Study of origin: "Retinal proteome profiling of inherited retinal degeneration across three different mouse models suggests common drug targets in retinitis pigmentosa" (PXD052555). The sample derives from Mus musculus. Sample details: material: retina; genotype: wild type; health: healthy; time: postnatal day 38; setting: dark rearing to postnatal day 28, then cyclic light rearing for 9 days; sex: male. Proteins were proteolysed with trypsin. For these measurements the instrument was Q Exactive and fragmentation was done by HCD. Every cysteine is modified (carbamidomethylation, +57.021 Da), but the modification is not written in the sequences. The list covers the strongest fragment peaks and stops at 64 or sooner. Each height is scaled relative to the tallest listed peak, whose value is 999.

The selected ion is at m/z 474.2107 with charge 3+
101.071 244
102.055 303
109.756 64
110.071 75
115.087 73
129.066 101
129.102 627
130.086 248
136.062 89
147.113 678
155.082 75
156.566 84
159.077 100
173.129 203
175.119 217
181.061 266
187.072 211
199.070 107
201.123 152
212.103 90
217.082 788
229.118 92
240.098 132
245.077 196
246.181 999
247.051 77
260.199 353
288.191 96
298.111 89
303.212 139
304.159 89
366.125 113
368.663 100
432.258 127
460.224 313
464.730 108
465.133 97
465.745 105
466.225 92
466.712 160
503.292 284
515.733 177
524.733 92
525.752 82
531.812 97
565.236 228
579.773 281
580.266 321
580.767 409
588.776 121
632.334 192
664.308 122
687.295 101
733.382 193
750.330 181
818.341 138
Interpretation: DEQEGETEAERK
Conf.: 0.99
Mods: none; Chemical formula: C55H89N17O27; Intensity explained: 48%; Backbone bonds with an ion: 8 of 11; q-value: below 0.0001; Observed mass: 1419.610 Da
Peak assignments: 101.07 -> imm. Q; 102.06 -> imm. E; 129.10 -> y1-18; 130.09 -> y1-17; 147.11 -> y1; 217.08 -> a2; 245.08 -> b2; 303.21 -> y2; 432.26 -> y3; 460.22 -> y8(2+); 503.29 -> y4; 579.77 -> y10-18(2+); 580.27 -> y10-17(2+); 580.77 -> y10-17(2+)+i; 588.78 -> y10(2+); 632.33 -> y5; 733.38 -> y6